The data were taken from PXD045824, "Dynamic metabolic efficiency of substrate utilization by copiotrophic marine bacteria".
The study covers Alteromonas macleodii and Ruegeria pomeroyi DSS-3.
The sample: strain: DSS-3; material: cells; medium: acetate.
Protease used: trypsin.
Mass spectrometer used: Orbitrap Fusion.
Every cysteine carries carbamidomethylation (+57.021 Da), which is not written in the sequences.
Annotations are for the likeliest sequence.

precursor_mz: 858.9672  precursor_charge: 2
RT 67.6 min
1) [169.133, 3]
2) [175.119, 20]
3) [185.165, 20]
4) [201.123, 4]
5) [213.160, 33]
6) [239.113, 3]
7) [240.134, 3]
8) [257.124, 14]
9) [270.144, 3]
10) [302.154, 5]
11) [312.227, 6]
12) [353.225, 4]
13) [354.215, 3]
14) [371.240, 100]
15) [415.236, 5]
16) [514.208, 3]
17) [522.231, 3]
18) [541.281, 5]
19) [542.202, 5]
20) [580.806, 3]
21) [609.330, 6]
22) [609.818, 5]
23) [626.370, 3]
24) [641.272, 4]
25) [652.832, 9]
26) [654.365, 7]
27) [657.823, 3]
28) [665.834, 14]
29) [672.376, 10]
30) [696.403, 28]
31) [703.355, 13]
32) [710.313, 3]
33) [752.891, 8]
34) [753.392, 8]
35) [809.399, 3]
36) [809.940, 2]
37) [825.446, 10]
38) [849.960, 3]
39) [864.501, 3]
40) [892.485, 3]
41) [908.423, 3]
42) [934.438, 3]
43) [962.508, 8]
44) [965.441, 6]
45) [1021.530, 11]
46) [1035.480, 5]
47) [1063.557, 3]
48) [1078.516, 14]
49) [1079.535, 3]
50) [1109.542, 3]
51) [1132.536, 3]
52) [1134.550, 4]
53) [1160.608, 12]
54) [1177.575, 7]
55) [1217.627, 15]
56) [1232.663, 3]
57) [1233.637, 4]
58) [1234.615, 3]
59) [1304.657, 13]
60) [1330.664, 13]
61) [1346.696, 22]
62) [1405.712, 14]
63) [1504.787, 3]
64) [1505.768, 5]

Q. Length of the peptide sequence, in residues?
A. 16 amino acid residues.

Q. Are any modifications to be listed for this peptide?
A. No modification to report.

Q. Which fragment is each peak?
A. 175.119 (y1), 185.165 (a2), 201.123 (internal-VT), 213.160 (b2), 239.113 (internal-TH), 312.227 (b3), 354.215 (y3-NH3), 371.240 (y3), 580.806 (y10(2+)), 652.832 (y12(2+)), 696.403 (y6), 703.355 (y13(2+)), 752.891 (y14(2+)), 753.392 (y14(2+)+i), 825.446 (y7), 849.960 (prec-H2O(2+)), 892.485 (b9), 962.508 (y8), 1021.530 (b10), 1063.557 (y9), 1160.608 (y10), 1217.627 (y11), 1304.657 (y12), 1346.696 (b13), 1405.712 (y13), 1504.787 (y14)

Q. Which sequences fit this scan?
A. VLVTSGPTHEPIDPVR (99%)